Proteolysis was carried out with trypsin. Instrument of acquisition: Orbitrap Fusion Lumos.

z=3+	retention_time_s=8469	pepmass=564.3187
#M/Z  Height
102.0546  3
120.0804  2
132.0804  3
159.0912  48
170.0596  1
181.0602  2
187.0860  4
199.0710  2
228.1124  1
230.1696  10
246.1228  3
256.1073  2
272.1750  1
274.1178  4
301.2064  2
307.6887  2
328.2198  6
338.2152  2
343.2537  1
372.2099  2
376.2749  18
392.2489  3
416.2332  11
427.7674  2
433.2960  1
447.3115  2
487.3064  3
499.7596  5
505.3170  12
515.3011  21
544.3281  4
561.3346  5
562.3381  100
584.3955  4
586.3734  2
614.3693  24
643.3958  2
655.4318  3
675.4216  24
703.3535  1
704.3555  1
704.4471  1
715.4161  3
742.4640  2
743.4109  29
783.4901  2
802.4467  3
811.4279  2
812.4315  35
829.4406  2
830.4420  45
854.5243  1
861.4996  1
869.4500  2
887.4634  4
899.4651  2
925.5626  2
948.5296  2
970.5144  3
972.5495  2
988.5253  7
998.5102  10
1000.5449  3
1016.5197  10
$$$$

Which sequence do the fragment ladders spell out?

For precursor m/z 564.3187 and charge 3+: neutral mass 1689.934 Da.

y series, read from the C-terminus, starting from water plus a proton (19.018):
y1 376.2749: +357.2571 = K(+229.16)
y2 505.3170: +129.0421 = E
y3 562.3381: +57.0211 = G
y4 675.4216: +113.0835 = L/I
y5 861.4996: +186.0780 = W
y6 948.5296: +87.0300 = S
From the final y ion to the full peptide (MH+): 742.41 = an unresolved gap

In the b series, reading runs from the N-terminus and begins at a proton (1.007):
b1 301.2064: +300.1991 = A with the terminal +229.16
b2 416.2332: +115.0268 = D
b3 515.3011: +99.0679 = V
b4 614.3693: +99.0682 = V
b5 743.4109: +129.0416 = E
b6 830.4420: +87.0311 = S
b7 1016.5197: +186.0777 = W

Peptide match [+229.1629]-ADVVESWIGEK[+229.1629]; calc. mass 1689.934 Da. Telling L from I takes more than these masses.

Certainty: firm
Fragment ions: y1 = 376.2749; y2 = 505.3170; y3 = 562.3381; y4 = 675.4216; y4(2+) = 338.2152; y5 = 861.4996; y6 = 948.5296; b1 = 301.2064; b2 = 416.2332; b3 = 515.3011; b4 = 614.3693; b5 = 743.4109; b6 = 830.4420; b7 = 1016.5197; y3-18 = 544.3281; b6-18 = 812.4315; b7-18 = 998.5102; a3 = 487.3064; a4 = 586.3734; a5 = 715.4161; a6 = 802.4467; a7 = 988.5253; SW-28 internal = 246.1228; SW-18 internal = 256.1073; SW internal = 274.1178; imm(E) = 102.0546; imm(W) = 159.0912; intact tag = 230.1696